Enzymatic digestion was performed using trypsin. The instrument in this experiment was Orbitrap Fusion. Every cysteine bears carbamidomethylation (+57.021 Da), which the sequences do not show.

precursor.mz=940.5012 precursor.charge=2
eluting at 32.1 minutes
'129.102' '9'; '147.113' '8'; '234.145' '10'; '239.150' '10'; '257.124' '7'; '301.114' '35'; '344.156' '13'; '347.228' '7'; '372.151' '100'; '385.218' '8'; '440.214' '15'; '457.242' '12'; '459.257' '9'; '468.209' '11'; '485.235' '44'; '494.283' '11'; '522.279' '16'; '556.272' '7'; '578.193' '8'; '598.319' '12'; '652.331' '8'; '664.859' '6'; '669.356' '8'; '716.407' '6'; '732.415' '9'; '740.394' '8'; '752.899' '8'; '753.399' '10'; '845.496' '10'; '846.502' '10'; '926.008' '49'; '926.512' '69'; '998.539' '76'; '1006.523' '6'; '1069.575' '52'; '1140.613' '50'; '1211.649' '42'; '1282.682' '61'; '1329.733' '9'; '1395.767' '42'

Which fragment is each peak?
{"147.113": "y1 +K", "459.257": "y4 +PNT", "716.407": "y6 +TR", "998.539": "y9 +PNA", "1069.575": "y10 +A", "1140.613": "y11 +A", "1211.649": "y12 +A", "1282.682": "y13 +A", "1395.767": "y14 +I", "301.114": "b3 +DAN", "372.151": "b4 +A", "485.235": "b5 +I", "598.319": "b6 +I", "669.356": "b7 +A", "740.394": "b8 +A", "129.102": "y1-H2O", "468.209": "b5-NH3", "652.331": "b7-NH3", "344.156": "a4", "457.242": "a5", "257.124": "int ANA"}

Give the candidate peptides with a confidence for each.
DANAIIAAAAPNATRPNTK (0.99)

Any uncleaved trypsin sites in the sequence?
No.

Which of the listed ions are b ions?
b3, b4, b5, b6, b7 and b8.

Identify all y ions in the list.
y1, y4, y6, y9, y10, y11, y12, y13 and y14.